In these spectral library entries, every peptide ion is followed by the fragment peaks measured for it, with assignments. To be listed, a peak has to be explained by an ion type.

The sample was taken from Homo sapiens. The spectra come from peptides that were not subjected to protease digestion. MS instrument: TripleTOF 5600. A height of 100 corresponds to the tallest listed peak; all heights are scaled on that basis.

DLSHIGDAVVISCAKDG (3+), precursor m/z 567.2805
298.148:5 <b3-H2O+>
347.175:6 <y7++>
390.203:10 <y4+>
405.193:7 <b8++>
453.213:31 <b4+>
473.245:6 <y10-NH3++>
493.213:17 <y5+>
580.241:53 <y6+>
604.314:7 <b12++>
623.325:7 <b6+>
693.329:38 <y7+>
738.349:20 <b7+>
755.402:8 <b15++>
792.396:23 <y8+>
809.371:45 <b8+>
908.450:100 <b9+>
1007.529:60 <b10+>
1120.585:10 <b11+>
Certainty: 99%

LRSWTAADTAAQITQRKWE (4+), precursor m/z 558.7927
288.118:14 <int(ADT)>
515.309:30 <a4+>
543.303:15 <b4+>
618.335:17 <y4+>
626.346:21 <b5-H2O+>
644.353:67 <b5+>
687.388:22 <a6+>
714.865:22 <y12-H2O++>
715.359:34 <y12-NH3++>
715.395:78 <b6+>
723.882:46 <y12++>
746.384:16 <y5+>
750.389:21 <y13-H2O++>
786.409:30 <y14-NH3++>
786.422:24 <b7+>
794.912:17 <y14++>
847.437:39 <y6+>
901.457:20 <b8+>
960.524:41 <y7+>
1002.481:17 <b9+>
1088.568:18 <y8+>
1159.615:82 <y9+>
1230.648:72 <y10+>
1446.733:99 <y12+>
1517.778:100 <y13+>
1570.767:17 <y14-H2O+>
Certainty: 99%

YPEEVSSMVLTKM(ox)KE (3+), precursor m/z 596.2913
136.076:37 <imm Y>
233.124:37 <a2+>
356.146:62 <int(PEE)>
423.191:43 <y3+>
455.213:34 <int(PEEV)>
588.337:36 <y5-CH4SO+>
652.331:81 <y5+>
763.864:100 <y13++>
765.403:54 <y6+>
812.400:38 <y14++>
923.378:24 <b8+>
1169.592:55 <y10+>
1397.688:48 <y12+>
1526.763:96 <y13+>
Certainty: 99%

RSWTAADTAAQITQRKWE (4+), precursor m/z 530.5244
430.214:14 <b3+>
513.253:82 <b4-H2O+>
574.304:23 <a5+>
584.299:25 <b5-H2O+>
602.298:100 <b5+>
666.355:34 <y11++>
673.336:21 <b6+>
723.873:44 <y12++>
746.394:12 <y5+>
750.386:15 <y13-H2O++>
759.379:23 <y13++>
788.361:24 <b7+>
847.442:62 <y6+>
889.416:18 <b8+>
960.515:58 <y7+>
1088.599:28 <y8+>
1159.615:42 <y9+>
1230.651:57 <y10+>
1331.687:23 <y11+>
1428.712:21 <y12-H2O+>
1517.787:29 <y13+>
1588.820:14 <y14+>
Certainty: 99%